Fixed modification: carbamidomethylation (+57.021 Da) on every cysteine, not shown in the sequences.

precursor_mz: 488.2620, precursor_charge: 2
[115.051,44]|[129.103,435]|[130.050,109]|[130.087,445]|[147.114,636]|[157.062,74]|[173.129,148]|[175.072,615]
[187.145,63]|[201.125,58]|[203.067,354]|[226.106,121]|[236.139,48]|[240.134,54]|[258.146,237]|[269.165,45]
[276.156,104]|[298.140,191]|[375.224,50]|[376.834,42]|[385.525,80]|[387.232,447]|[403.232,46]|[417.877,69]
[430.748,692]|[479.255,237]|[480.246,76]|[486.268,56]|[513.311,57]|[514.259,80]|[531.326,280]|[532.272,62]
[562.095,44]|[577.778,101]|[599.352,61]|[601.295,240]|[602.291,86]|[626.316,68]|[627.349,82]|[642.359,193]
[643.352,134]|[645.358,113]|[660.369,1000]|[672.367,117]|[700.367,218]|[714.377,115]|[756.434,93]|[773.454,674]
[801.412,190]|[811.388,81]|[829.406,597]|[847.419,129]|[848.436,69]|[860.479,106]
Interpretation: DSLERVEK
Probability: 99%
Not ruled out: none
PTMs: none; Theoretical neutral mass: 974.5033 Da; Error: +6.3 ppm; Backbone bonds with an ion: 7 of 7; Precursor neutral mass: 974.509 Da
Fragment annotation:
[115.051,44] (?)|[129.103,435] (y1-H2O)|[130.050,109] (?)|[130.087,445] (y1-NH3)|[147.114,636] (y1)|[157.062,74] (?)|[173.129,148] (internal-SL-CO)|[175.072,615] (a2)
[187.145,63] (?)|[201.125,58] (internal-SL)|[203.067,354] (b2)|[226.106,121] (?)|[236.139,48] (?)|[240.134,54] (?)|[258.146,237] (y2-H2O)|[269.165,45] (?)
[276.156,104] (y2)|[298.140,191] (b3-H2O)|[375.224,50] (y3)|[376.834,42] (?)|[385.525,80] (?)|[387.232,447] (y6++)|[403.232,46] (?)|[417.877,69] (?)
[430.748,692] (y7++)|[479.255,237] (p-H2O++)|[480.246,76] (?)|[486.268,56] (internal-SLER)|[513.311,57] (y4-H2O)|[514.259,80] (?)|[531.326,280] (y4)|[532.272,62] (?)
[562.095,44] (?)|[577.778,101] (?)|[599.352,61] (?)|[601.295,240] (b5)|[602.291,86] (?)|[626.316,68] (?)|[627.349,82] (?)|[642.359,193] (y5-H2O)
[643.352,134] (?)|[645.358,113] (?)|[660.369,1000] (y5)|[672.367,117] (a6)|[700.367,218] (b6)|[714.377,115] (?)|[756.434,93] (y6-NH3)|[773.454,674] (y6)
[801.412,190] (a7)|[811.388,81] (?)|[829.406,597] (b7)|[847.419,129] (?)|[848.436,69] (?)|[860.479,106] (y7)

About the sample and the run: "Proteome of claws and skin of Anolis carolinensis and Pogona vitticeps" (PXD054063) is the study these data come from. The study's record names Anolis carolinensis and Pogona vitticeps. Sample conditions: material: back skin. Proteins were proteolysed with trypsin. MS2 spectra: HCD, acquired on Orbitrap Exploris 480.